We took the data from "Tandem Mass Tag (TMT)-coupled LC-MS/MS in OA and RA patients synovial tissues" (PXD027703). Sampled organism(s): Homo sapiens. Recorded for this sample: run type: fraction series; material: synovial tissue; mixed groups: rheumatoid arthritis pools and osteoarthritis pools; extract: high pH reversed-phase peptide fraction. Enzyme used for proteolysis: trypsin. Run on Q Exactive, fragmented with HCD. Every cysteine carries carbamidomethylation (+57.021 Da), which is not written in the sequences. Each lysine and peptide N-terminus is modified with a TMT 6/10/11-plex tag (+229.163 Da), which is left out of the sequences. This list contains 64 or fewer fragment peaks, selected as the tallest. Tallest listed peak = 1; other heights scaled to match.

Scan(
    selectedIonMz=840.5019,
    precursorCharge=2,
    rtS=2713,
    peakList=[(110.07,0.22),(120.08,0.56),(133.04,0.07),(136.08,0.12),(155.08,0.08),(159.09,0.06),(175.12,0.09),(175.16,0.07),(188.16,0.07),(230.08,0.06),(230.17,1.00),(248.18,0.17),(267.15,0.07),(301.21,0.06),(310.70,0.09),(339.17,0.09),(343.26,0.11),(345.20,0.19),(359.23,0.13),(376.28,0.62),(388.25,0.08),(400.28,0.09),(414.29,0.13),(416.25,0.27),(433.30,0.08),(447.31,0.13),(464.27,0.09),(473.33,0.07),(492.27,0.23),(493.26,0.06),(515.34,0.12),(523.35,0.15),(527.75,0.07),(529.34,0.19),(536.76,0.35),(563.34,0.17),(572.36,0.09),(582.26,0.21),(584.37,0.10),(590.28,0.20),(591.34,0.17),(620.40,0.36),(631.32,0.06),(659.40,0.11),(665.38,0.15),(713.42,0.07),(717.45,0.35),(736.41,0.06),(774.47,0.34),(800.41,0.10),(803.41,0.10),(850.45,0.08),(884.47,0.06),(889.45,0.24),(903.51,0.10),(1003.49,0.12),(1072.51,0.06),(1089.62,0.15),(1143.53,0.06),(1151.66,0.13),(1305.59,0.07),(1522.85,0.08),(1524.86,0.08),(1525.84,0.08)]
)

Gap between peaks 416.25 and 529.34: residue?
Gap of 113.09 observed, consistent with residue mass 113.08 for leucine or isoleucine (L/I).

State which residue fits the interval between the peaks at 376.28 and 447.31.
Gap of 71.03 observed, consistent with residue mass 71.04 for alanine (A).

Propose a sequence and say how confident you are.
WLPELVEHAK - almost certain, 99%

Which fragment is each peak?
376.28 y1+ +K | 447.31 y2+ +A | 584.37 y3+ +H | 713.42 y4+ +E | 1151.66 y8+ | 416.25 b1+ +W | 529.34 b2+ +L | 388.25 a1+ | 110.07 imm(H) | 159.09 imm(W) | 230.17 whole tag

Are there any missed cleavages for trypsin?
None were missed.

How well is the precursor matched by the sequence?
By calculation the m/z is 840.4979, which means an error of +4.8 ppm.